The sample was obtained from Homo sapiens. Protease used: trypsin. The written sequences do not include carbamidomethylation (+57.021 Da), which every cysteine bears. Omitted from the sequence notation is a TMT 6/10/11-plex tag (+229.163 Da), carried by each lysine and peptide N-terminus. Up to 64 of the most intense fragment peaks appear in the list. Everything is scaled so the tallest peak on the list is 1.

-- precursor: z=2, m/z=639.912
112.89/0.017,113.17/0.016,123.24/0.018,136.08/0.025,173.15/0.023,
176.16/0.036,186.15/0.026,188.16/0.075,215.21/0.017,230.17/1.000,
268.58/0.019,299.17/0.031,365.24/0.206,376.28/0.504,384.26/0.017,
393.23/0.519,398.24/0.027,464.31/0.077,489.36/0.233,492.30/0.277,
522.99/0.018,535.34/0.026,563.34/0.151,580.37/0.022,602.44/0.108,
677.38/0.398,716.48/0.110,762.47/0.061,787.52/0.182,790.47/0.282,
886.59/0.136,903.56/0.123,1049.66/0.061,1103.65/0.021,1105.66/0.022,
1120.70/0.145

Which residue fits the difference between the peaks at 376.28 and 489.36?
gap=113.08; residue=leucine or isoleucine (L/I); residue mass=113.08

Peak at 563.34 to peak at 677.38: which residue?
Gap 114.04: asparagine (N), residue mass 114.04.

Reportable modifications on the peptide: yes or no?
No.

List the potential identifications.
YLGNLIK, probability 95%

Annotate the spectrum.
376.28,y1
489.36,y2
602.44,y3
716.48,y4
886.59,y6
393.23,b1
563.34,b3
677.38,b4
790.47,b5
903.56,b6
365.24,a1
535.34,a3
762.47,a5
398.24,internal LGNL
136.08,Imm-Y
230.17,cleaved tag

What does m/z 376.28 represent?
The peak at m/z 376.28 is assigned to y1, which represents the last residue (K), charge 1+.